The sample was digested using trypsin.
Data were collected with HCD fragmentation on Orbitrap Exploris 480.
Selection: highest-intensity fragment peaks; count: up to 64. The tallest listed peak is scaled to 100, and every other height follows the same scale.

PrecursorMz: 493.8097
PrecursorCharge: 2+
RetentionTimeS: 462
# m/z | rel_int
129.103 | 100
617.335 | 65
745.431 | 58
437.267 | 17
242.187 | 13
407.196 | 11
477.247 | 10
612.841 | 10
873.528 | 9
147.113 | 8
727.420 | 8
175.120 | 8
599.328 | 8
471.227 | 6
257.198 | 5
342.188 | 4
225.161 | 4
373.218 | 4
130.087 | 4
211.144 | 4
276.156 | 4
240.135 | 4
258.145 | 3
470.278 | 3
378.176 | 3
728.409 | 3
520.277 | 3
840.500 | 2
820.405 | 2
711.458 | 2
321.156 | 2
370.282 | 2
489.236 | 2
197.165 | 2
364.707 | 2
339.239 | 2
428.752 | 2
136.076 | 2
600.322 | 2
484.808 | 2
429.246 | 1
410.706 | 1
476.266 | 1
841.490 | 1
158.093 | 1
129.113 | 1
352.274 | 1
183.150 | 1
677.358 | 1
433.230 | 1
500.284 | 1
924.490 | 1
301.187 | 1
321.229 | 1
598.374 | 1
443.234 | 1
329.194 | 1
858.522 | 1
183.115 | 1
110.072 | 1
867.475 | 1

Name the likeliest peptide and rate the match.
LKKPIMEK
Match confidence: very high, 99%

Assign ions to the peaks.
129.103 y1-H2O+ | 130.087 y1-NH3+ | 147.113 y1+ | 183.150 internal PI-CO | 211.144 internal PI | 225.161 b2-NH3+ | 242.187 b2+ | 257.198 internal KK | 258.145 y2-H2O+ | 276.156 y2+ | 339.239 internal KPI | 342.188 internal PIM | 352.274 b3-H2O+ | 364.707 y6-NH3++ | 370.282 b3+ | 373.218 y6++ | 407.196 y3+ | 428.752 y7-NH3++ | 437.267 y7++ | 470.278 internal KPIM | 471.227 internal PIME | 484.808 precursor-H2O++ | 520.277 y4+ | 599.328 y5-H2O+ | 617.335 y5+ | 711.458 b6+ | 727.420 y6-H2O+ | 728.409 y6-NH3+ | 745.431 y6+ | 840.500 b7+ | 873.528 y7+

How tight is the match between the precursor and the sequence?
m/z (calc) = 493.8070; error = +5.5 ppm.

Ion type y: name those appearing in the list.
y1, y2, y3, y4, y5, y6 and y7.

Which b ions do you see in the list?
b2, b3, b6 and b7.

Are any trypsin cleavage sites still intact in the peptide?
The sequence shows 1: after K2.